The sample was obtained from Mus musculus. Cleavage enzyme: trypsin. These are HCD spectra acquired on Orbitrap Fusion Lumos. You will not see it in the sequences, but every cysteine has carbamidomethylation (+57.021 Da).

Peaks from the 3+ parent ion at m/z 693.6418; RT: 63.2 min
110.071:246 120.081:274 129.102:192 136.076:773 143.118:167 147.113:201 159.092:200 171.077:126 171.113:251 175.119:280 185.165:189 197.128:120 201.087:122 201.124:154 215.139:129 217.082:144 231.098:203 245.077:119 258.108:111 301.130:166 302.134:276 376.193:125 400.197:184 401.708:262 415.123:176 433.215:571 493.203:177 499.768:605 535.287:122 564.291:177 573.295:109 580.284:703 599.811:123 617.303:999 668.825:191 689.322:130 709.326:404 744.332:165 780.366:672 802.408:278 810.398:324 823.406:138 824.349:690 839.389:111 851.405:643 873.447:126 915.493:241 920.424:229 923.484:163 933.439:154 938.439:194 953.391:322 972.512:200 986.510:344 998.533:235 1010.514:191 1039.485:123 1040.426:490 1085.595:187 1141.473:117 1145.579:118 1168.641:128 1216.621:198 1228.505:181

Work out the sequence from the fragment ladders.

The precursor ion (m/z 693.6418, charge 3+) has a neutral mass of 2077.904 Da.

Starting from water plus a proton (19.018), the y series reads from the C-terminus:
y1 175.119: +156.101 = R
y3 376.193: +201.074 = a gap consistent with N + S
y4 433.215: +57.022 = G
y5 580.284: +147.069 = F
y6 709.326: +129.042 = E
y7 824.349: +115.023 = D
y8 953.391: +129.042 = E
y9 1040.426: +87.035 = S
y10 1141.473: +101.047 = T
y11 1228.505: +87.032 = S
The last y ion falls 850.41 short of MH+, which corresponds to an unassigned stretch

With a proton (1.007) as the starting point, the b ladder from the N-terminus reads:
b? 617.303: +616.296 = an unassigned stretch
b? 780.366: +163.063 = Y
b? 851.405: +71.039 = A
b? 938.439: +87.034 = S
b? 1039.485: +101.046 = T

That gives (616.296 Da)YASTSEDEFG(201.074 Da)R; these steps do not settle the rest.

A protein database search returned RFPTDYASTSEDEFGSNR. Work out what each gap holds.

RFPTD weighs 616.297, for the gap of 616.296.
SN weighs 201.075, for the gap of 201.074.
Its calculated mass is 2077.898 Da, and the precursor gives 2077.904.

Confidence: 99%
Fragment assignments:
F immonium 120.08
Y immonium 136.08
y1+ 175.12
internal TD 217.08
internal ED 245.08
y3+ 376.19
y4+ 433.22
y5+ 580.28
b5+ 617.30
y6+ 709.33
b6+ 780.37
a7+ 823.41
y7+ 824.35
b7+ 851.41
b8-H2O+ 920.42
b8+ 938.44
y8+ 953.39
b9+ 1039.49
y9+ 1040.43
y10+ 1141.47
y11+ 1228.51